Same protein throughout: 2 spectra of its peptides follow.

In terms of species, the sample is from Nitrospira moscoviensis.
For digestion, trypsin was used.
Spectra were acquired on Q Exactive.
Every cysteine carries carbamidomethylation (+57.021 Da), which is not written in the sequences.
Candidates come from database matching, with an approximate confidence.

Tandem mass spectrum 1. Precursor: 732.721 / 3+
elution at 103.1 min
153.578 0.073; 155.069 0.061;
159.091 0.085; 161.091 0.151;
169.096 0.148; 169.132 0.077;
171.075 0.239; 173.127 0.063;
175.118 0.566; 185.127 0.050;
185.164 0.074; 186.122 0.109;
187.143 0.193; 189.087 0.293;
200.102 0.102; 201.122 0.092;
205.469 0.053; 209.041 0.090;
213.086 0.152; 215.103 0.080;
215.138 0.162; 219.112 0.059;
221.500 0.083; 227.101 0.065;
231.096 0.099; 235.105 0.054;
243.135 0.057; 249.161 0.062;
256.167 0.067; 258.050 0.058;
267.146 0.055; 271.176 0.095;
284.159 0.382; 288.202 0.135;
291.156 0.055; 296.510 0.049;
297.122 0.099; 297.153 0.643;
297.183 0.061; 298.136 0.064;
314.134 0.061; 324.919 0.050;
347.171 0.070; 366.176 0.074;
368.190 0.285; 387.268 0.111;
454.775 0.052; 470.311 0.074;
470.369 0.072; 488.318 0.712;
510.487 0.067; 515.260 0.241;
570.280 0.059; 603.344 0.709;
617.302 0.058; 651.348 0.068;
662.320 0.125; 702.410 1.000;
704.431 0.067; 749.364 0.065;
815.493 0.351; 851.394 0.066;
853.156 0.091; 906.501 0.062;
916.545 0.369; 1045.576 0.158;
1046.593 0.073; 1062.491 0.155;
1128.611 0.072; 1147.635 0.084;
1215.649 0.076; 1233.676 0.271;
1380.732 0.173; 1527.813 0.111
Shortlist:
1. STIPAQAFFSTETLVDTVIR, probability 0.99
Assignments:
161.091 a2
169.096 internal PA
171.075 b2-H2O
173.127 internal TV-CO
175.118 y1
187.143 internal TI-CO
189.087 b2
200.102 internal AQ
201.122 internal TV
213.086 internal TE-H2O
215.103 internal VD
215.138 internal TI
219.112 internal AF
231.096 internal TE
235.105 internal FS
271.176 y2-NH3
284.159 b3-H2O
288.202 y2
297.153 internal PAQ
347.171 internal QAF
368.190 internal PAQA
387.268 y3
470.311 y4-H2O
488.318 y4
515.260 internal PAQAF
603.344 y5
651.348 b7-H2O
702.410 y6
815.493 y7
916.545 y8
1045.576 y9
1128.611 y10-H2O
1215.649 y11-H2O
1233.676 y11
1380.732 y12
1527.813 y13

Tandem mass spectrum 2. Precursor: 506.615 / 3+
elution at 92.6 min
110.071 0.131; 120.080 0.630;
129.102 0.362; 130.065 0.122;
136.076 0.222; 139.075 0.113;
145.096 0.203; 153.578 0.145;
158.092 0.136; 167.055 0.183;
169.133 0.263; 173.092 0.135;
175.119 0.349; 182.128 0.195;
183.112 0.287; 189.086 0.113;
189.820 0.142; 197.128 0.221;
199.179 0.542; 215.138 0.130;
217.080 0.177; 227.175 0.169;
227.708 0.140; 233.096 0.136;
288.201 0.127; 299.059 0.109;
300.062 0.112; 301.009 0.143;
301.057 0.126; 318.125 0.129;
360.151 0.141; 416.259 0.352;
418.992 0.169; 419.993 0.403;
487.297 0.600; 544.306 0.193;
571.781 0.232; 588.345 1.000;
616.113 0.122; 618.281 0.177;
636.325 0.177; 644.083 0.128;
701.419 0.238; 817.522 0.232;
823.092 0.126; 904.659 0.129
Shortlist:
1. LLTDTMAALTAQLR, probability 0.99
Assignments:
158.092 y1-NH3
175.119 y1
199.179 a2
227.175 b2
288.201 y2
416.259 y3
487.297 y4
544.306 b5
588.345 y5
701.419 y6

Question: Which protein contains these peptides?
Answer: Putative membrane protein (NITMOv2_3347, A0A0K2GFV9).

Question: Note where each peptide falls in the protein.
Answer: STIPAQAFFSTETLVDTVIR (99-118), LLTDTMAALTAQLR (304-317).

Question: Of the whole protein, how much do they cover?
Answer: 34 of 656 residues, which is 5%.